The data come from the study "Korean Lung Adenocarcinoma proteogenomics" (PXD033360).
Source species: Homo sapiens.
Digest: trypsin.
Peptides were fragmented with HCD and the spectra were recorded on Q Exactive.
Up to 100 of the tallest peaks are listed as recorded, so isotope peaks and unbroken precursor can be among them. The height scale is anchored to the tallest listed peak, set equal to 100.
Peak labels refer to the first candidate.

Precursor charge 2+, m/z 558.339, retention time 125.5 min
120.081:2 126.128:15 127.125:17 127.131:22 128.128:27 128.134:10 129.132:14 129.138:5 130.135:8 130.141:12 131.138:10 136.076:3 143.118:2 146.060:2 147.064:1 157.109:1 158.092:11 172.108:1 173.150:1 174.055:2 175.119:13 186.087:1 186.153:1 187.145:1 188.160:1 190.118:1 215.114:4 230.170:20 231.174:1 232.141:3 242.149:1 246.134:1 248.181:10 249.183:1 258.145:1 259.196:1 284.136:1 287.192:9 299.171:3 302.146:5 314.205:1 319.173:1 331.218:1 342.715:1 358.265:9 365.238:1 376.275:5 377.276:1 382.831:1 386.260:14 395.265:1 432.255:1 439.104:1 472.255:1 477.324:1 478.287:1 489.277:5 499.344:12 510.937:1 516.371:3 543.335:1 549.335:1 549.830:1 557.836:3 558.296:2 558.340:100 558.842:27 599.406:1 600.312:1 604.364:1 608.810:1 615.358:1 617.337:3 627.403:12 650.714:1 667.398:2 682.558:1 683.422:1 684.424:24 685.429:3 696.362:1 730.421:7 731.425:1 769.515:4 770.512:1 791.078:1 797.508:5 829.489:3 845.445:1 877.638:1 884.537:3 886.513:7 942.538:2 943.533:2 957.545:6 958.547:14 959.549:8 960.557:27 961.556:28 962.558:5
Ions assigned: {"126.128": "tag reporter", "127.125": "tag reporter", "127.131": "tag reporter", "128.128": "tag reporter", "128.134": "tag reporter", "129.132": "tag reporter", "129.138": "tag reporter", "130.135": "tag reporter", "130.141": "tag reporter", "131.138": "tag reporter", "157.109": "y1-18", "158.092": "y1-17", "175.119": "y1", "186.087": "int(QG)", "215.114": "y2-17", "230.170": "intact tag", "231.174": "intact tag+i", "232.141": "y2", "242.149": "int(LQ)", "258.145": "int(GLS)", "259.196": "a1", "287.192": "b1", "299.171": "int(LQG)", "302.146": "y3-17", "319.173": "y3", "358.265": "a2", "386.260": "b2", "432.255": "y4", "472.255": "y5-17", "489.277": "y5", "499.344": "b3", "549.335": "precursor-18^2", "549.830": "precursor-17^2", "558.340": "precursor^2", "558.842": "precursor^2+i", "599.406": "a4", "600.312": "y6-17", "617.337": "y6", "627.403": "b4", "667.398": "b5-17", "684.424": "b5", "685.429": "b5+i", "730.421": "y7", "731.425": "y7+i", "769.515": "a6", "770.512": "a6+i", "797.508": "b6", "829.489": "y8", "884.537": "b7"}
Suggested sequence: (+229.16)-GVLQGLSGR (99%)
PTMs: a TMT 6/10/11-plex tag on the N-terminus
Share of listed intensity explained: 74%
Bonds covered: 8 of 8
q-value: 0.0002
Measured neutral mass: 1114.663 Da
Residues the ladder does not order: none